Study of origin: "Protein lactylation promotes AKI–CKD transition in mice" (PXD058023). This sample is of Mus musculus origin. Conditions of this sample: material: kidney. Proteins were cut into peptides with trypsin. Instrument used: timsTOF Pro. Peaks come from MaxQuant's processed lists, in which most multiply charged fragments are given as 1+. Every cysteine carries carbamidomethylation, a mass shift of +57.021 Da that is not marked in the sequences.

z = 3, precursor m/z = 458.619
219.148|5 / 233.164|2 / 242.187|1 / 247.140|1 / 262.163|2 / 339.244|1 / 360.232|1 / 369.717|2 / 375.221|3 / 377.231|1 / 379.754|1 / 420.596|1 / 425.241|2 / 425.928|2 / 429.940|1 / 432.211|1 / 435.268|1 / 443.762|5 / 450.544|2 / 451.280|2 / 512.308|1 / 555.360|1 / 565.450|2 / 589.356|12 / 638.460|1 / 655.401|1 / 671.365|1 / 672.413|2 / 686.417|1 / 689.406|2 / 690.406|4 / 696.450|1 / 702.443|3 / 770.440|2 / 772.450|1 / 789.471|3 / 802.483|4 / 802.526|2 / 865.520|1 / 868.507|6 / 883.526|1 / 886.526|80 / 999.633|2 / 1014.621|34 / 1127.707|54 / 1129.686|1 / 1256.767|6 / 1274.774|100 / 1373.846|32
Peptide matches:
  VFIKPSIK[+86.0368]EVK - 0.90
Molecular formula: C66H112N14O17
Monoisotopic mass: 1372.8330 Da
Explained intensity: 88%
Bonds covered: 8 of 10
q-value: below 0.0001
From protein: Flavin-containing monooxygenase 1 (Fmo1, P50285)
Measured neutral mass: 1372.835 Da
Residues whose order the peaks leave open: E9-K11
Peak assignments: 375.221 (y3) | 589.356 (y4) | 702.443 (y5) | 789.471 (y6) | 886.526 (y7) | 443.762 (y7^2) | 1014.621 (y8) | 1127.707 (y9) | 1274.774 (y10) | 247.140 (b2) | 360.232 (b3) | 672.413 (b6) | 999.633 (b8) | 772.450 (y6-NH3) | 868.507 (y7-H2O) | 555.360 (y9-H2O^2) | 1256.767 (y10-H2O) | 219.148 (a2) | 1373.846 (precursor) | 242.187 (int(IK)) | 512.308 (int(PSIK[+86.0368]))